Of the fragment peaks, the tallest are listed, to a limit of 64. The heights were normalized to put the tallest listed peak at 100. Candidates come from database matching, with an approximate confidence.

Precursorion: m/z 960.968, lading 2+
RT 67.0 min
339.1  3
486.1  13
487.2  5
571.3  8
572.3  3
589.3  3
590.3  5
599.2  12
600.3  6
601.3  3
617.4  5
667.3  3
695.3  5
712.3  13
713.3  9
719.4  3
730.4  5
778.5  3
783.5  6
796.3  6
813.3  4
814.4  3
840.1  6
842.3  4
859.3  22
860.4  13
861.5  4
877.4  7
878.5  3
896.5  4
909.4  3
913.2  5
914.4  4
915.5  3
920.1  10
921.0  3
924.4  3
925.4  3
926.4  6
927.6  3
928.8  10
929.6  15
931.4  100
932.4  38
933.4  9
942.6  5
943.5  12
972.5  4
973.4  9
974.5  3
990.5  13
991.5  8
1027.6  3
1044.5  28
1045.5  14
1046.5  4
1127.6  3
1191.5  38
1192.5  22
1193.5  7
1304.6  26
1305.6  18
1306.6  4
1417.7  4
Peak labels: 931.4 is y(8), 932.4 is y(8) iso1, 1191.5 is y(10), 1044.5 is y(9), 1304.6 is y(11), 859.3 is b(7)-H2O, 1192.5 is y(10) iso1, 1305.6 is y(11) iso1, 1045.5 is y(9) iso1, 990.5 is b(8), 712.3 is b(6)-H2O, 486.1 is b(4)-H2O, 599.2 is b(5)-H2O, 973.4 is b(8)-NH3, 991.5 is b(8) iso1, 877.4 is b(7), 840.1 is y(14)²⁺, 617.4 is b(5), 590.3 is y(5), 730.4 is b(6), 972.5 is b(8)-H2O, 1417.7 is y(12), 896.5 is y(15)²⁺, 974.5 is b(8)-NH3 iso1, 589.3 is a(5), 719.4 is y(6), 878.5 is b(7) iso1, 339.1 is b(3)-H2O
Interpretation: ELNM[+15.9949]IIM[+15.9949]LPDENTDLK (99%)
Modified residues: oxidation on M4 and oxidation on M7 | Elemental formula: C81H137N19O30S2 | Monoisotopic mass: 1919.9220 Da | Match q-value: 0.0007 | Neutral mass: 1919.921 Da

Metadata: Digest: trypsin. Which instrument and fragmentation? LTQ Orbitrap Velos and CID. Fragments were measured at unit resolution, so match them within 0.5 m/z.